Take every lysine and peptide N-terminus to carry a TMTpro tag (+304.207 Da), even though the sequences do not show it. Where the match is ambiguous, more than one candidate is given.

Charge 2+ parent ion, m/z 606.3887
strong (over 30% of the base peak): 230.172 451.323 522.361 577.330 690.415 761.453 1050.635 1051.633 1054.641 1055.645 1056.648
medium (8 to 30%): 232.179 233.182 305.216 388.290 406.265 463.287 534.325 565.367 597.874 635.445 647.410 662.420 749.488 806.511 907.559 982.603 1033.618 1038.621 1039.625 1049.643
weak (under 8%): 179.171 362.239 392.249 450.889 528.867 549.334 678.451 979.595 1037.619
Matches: {"SAAIGGK": 0.98}
Formula: C41[13C]14H96N10[15N]4O15
Calculated mass: 1210.7531 Da
Precursor error: +8.1 ppm
Matched intensity: 20%
Bonds covered: 5 of 6
Residues the ladder does not order: none
Ions assigned: 305.216: whole tag | 392.249: b1 | 451.323: y1 | 463.287: b2 | 534.325: b3 | 565.367: y3 | 597.874: parent-NH3++ | 647.410: b4 | 678.451: y4 | 749.488: y5 | 761.453: b6

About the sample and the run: Source species: Mus musculus. Conditions of this sample: run type: fraction series; material: hippocampus; fraction: 6. Digest: trypsin. Tandem mass spectra were obtained on Orbitrap Exploris 480 by means of HCD fragmentation.